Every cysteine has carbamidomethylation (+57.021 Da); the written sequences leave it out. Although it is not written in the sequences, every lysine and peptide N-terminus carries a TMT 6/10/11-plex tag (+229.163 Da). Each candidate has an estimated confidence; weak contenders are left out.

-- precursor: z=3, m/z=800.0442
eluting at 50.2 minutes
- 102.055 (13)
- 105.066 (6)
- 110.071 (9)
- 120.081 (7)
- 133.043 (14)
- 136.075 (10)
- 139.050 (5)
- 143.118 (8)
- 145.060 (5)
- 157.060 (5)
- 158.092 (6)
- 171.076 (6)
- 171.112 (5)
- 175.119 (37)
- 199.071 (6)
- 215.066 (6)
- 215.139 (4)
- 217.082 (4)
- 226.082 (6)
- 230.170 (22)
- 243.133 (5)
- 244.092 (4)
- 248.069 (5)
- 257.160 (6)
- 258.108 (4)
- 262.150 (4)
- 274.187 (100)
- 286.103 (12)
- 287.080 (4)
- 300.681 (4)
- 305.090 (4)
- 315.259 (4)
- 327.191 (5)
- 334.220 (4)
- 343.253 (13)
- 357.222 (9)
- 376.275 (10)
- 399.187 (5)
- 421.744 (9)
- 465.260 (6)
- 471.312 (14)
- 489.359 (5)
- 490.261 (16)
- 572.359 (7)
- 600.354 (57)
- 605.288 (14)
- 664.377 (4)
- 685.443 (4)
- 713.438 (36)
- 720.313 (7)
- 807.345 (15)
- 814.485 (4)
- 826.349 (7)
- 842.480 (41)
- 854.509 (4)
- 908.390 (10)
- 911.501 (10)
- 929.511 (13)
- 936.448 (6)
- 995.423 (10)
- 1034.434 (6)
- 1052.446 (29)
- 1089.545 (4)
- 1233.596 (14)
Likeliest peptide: LQELESCSGLGSTSDDTDVR - very high
Calculated mass: 2397.1169 Da; Mass error: -2.5 ppm; Share of listed intensity explained: 79%; Backbone bonds with an ion: 17 of 19; Protein: GTPase-activating protein and VPS9 domain-containing protein 1 (Gapvd1, Q6PAR5); Location: 735-754; Organism: Mus musculus
Ion assignments: 175.119 = y1, 274.187 = y2, 490.261 = y4, 605.288 = y5, 720.313 = y6, 807.345 = y7, 908.390 = y8, 995.423 = y9, 1052.446 = y10, 343.253 = b1, 471.312 = b2, 600.354 = b3, 713.438 = b4, 842.480 = b5, 929.511 = b6, 1089.545 = b7, 1233.596 = b9, 158.092 = y1-NH3, 257.160 = y2-NH3, 1034.434 = y10-H2O, 911.501 = b6-H2O, 315.259 = a1, 572.359 = a3, 685.443 = a4, 814.485 = a5, 143.118 = internal GL-CO, 145.060 = internal SG, 171.112 = internal GL, 199.071 = internal ES-H2O, 215.139 = internal EL-CO, 217.082 = internal ES, 243.133 = internal EL, 248.069 = internal SC, 258.108 = internal QE, 287.080 = internal CSG-H2O, 305.090 = internal CSG, 102.055 = imm. E, 133.043 = imm. C(cam), 230.170 = cleaved tag

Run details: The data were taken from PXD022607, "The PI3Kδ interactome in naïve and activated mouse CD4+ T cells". Species sampled: Mus musculus. Sample details: material: CD4+ T cell blasts; extract: streptavidin affinity purification; mixed: p110δ-AviTag vs control pull-down, unstimulated vs TCR-stimulated. The proteins underwent trypsin digestion. Instrument: Q Exactive Plus; fragmentation: HCD.